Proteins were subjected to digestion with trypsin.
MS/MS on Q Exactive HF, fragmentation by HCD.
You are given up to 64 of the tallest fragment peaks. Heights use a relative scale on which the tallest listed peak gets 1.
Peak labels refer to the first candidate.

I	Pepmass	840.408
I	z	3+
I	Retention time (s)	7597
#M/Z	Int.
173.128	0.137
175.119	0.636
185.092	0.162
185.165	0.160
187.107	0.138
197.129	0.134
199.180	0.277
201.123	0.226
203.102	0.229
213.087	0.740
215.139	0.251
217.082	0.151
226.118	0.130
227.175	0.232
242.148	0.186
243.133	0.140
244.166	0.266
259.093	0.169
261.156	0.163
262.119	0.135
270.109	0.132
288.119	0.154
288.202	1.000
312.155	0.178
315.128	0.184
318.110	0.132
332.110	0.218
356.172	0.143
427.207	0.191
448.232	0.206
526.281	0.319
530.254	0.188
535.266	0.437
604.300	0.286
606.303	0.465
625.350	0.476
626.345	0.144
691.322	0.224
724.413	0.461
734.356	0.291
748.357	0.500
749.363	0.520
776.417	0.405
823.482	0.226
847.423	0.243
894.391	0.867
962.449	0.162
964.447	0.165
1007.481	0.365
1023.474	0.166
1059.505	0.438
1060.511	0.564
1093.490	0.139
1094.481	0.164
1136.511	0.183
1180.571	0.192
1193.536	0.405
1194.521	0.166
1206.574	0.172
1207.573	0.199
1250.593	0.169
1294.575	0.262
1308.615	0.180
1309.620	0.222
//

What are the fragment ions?
175.119 y1 +R; 288.202 y2 +I; 448.232 y3 +C(+57.02); 535.266 y4 +S; 606.303 y5 +A; 734.356 y6 +Q; 894.391 y7 +C(+57.02); 1007.481 y8 +L; 1136.511 y9 +E; 1193.536 y10 +G; 1294.575 y11 +T; 356.172 b3 +FAH; 427.207 b4 +A; 526.281 b5 +V; 625.350 b6 +V; 724.413 b7 +V; 823.482 b8 +V; 604.300 b12-H2O(2+); 173.128 internal VT-CO; 201.123 internal VT; 215.139 internal EL-CO; 217.082 internal TD; 243.133 internal EL; 270.109 internal DAT-H2O; 288.119 internal DAT; 332.110 internal TDD

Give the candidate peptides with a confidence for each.
FAHAVVVVTDDATGELC(+57.02)QASC(+57.02)IR (99%)
Likely interfering peptide: FNSENVMTEEEFPDVGSGGSDLR [z=3] - 262.119 b2; 748.357 y8; 847.423 y9; 962.449 y10; 1059.505 y11; 1206.574 y12